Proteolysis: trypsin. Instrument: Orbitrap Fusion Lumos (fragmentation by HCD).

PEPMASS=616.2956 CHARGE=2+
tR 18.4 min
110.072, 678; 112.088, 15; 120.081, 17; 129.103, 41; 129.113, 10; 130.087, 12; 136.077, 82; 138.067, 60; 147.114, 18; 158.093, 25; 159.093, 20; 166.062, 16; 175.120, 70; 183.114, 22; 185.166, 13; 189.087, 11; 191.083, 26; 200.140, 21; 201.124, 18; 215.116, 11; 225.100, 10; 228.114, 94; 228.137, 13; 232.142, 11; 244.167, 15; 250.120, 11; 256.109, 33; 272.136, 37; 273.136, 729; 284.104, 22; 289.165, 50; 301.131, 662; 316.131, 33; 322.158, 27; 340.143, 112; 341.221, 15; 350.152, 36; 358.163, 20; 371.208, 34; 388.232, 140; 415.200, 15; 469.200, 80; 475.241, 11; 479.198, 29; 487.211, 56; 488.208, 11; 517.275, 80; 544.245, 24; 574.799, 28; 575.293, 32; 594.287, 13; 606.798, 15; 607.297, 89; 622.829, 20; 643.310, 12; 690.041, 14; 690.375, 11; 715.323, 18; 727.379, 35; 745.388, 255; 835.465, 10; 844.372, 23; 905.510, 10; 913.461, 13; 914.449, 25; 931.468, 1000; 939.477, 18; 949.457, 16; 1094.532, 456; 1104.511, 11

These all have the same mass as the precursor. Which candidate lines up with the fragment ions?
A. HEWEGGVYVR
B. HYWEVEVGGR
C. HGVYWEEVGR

Candidate B: HYWEVEVGGR.

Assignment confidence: near certain, 99%
Marked peaks: {"immonium H": 110.072, "immonium R-NH3": 112.088, "immonium R": 129.113, "immonium Y": 136.077, "y1-NH3": 158.093, "immonium W": 159.093, "y1": 175.120, "y2-NH3": 215.116, "y2": 232.142, "y3-NH3": 272.136, "a2": 273.136, "y3": 289.165, "b2": 301.131, "int WE": 316.131, "int YW-CO": 322.158, "int YW": 350.152, "b5(2+)": 358.163, "y4-NH3": 371.208, "y4": 388.232, "int WEV": 415.200, "b3-H2O": 469.200, "int YWE": 479.198, "b3": 487.211, "y5": 517.275, "int WEVE": 544.245, "p-H2O(2+)": 607.297, "b5": 715.323, "y7-H2O": 727.379, "y7": 745.388, "b6": 844.372, "y8-H2O": 913.461, "y8-NH3": 914.449, "y8": 931.468, "y9": 1094.532}